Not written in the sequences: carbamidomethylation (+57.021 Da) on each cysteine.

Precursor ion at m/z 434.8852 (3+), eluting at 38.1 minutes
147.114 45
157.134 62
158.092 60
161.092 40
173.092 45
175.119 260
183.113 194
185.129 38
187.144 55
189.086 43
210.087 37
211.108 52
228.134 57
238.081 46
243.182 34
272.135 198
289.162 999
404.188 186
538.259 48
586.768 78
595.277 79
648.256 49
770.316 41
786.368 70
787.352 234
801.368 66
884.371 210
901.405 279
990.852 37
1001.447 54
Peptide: LNGTLREDDNR
Estimated probability: 99%
Could also be: none in contention
Mods: none; Theoretical neutral mass: 1301.6324 Da; Error: +1.1 ppm; Matched intensity: 56%; Bond coverage: 6 of 10; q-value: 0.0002; Protein match: Splicing factor 1 (SF1, Q15637); Species: Homo sapiens; Observed mass: 1301.634 Da; Stretches of unproven order: G3-R6, E7-D8
Peak identities:
158.092 → y1-NH3
175.119 → y1
211.108 → b2-NH3
228.134 → b2
272.135 → y2-NH3
289.162 → y2
404.188 → y3
538.259 → y9++
586.768 → y10-NH3++
595.277 → y10++
648.256 → y5

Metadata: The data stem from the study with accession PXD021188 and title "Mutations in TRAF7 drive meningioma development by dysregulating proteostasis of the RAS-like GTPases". Source species: Homo sapiens. The sample: material: primary meningeal cells; extract: tryptic digest, total proteome. Cleaved with trypsin. MS instrument: Q Exactive HF.